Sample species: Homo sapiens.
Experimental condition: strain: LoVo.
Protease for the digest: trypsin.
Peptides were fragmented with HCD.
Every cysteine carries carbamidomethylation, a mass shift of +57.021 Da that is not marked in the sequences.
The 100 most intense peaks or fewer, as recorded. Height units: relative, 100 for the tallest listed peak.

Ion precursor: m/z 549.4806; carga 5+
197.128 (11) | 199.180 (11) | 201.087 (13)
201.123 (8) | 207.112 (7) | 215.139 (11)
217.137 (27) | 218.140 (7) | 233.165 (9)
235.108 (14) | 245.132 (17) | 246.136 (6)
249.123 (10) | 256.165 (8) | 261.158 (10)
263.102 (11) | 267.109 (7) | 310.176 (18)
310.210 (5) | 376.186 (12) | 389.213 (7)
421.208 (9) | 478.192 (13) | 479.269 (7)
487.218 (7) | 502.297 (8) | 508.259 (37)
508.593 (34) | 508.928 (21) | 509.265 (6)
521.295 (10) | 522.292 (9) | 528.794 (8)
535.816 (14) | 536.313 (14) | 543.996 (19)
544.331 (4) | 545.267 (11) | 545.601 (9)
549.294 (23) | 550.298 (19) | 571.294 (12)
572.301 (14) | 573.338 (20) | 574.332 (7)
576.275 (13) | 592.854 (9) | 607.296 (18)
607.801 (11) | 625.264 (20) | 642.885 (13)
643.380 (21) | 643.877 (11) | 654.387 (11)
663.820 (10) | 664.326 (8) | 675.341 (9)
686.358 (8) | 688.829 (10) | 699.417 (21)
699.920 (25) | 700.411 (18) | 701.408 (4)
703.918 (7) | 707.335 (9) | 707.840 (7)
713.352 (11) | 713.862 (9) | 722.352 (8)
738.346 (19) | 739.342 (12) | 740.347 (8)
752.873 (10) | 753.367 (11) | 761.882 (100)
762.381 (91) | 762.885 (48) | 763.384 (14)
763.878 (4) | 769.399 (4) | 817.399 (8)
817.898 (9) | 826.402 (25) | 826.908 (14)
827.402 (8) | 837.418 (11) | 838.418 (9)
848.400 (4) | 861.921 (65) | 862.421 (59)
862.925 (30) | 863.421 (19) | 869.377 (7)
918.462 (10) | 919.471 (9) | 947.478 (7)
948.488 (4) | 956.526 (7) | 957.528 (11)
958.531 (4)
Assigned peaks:
- 310.176: y(2) +YK
- 576.275: y(4) +HE
- 675.341: y(5) +V
- 663.820: y(10)++
- 713.352: y(11)++ +V
- 761.882: y(12)++ +P
- 508.259: y(12)+++
- 826.402: y(13)++ +E
- 861.921: y(14)++ +A
- 918.462: y(15)++ +I
- 235.108: b(2) +YA
- 478.192: b(4) +QD
- 625.264: b(5) +F
- 738.346: b(6) +L
- 837.418: b(7) +V
- 421.208: y(3)-H2O
- 752.873: y(12)-H2O++
- 753.367: y(12)-NH3++
- 817.399: y(13)-H2O++
- 817.898: y(13)-NH3++
- 207.112: a(2)
- 256.165: int AIA
- 376.186: int DFL
- 508.593: y(12)+++ iso1
- 508.928: y(12)+++ iso2
- 509.265: y(12)+++ iso3
- 664.326: y(10)++ iso1
- 762.381: y(12)++ iso1
- 762.885: y(12)++ iso2
- 763.384: y(12)++ iso3
- 826.908: y(13)++ iso1
- 838.418: b(7) iso1
- 862.421: y(14)++ iso1
- 862.925: y(14)++ iso2
- 863.421: y(14)++ iso3
Interpretation: YAQDFLVAIAEPVCRPTHVHEYK (0.99)
Modified residues: only the fixed ones
Molecular formula: C125H187N33O35S
Error: +2.8 ppm
Bonds covered: 14 of 22
Protein's organism: Homo sapiens
Neutral mass: 2742.367 Da